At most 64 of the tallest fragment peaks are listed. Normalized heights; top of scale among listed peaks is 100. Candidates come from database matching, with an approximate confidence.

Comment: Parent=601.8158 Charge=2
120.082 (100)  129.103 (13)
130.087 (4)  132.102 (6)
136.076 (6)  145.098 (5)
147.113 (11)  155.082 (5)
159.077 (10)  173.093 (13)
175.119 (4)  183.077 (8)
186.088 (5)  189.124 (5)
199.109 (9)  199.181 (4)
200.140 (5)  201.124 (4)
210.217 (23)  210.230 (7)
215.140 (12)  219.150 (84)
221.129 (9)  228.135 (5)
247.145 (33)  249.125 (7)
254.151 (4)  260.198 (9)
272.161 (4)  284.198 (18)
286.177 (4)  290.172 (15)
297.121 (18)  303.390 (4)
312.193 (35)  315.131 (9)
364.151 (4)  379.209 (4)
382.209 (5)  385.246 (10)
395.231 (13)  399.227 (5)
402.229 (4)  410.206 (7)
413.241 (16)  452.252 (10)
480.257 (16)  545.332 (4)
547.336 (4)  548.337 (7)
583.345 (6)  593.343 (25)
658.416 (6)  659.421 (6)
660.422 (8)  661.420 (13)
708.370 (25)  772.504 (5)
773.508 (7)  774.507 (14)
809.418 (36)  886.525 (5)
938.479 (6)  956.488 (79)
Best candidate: FVFTDITFGR [99%]
Modifications: none | Calculated mass: 1201.6132 Da | Share of listed intensity explained: 51% | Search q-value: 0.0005 | Neutral mass: 1201.617 Da | Residues the ladder does not order: F1-V2, F8-G9
Fragment matches: 120.082 = Imm-F, 175.119 = y1, 215.140 = internal-IT, 219.150 = a2, 221.129 = internal-FT-28, 247.145 = b2, 249.125 = internal-FT, 364.151 = internal-FTD, 379.209 = y3, 480.257 = y4, 593.343 = y5, 708.370 = y6, 809.418 = y7, 938.479 = y8-18, 956.488 = y8

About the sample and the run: The origin of the sample is Drosophila melanogaster. The sample was digested using trypsin. Acquired with HCD fragmentation.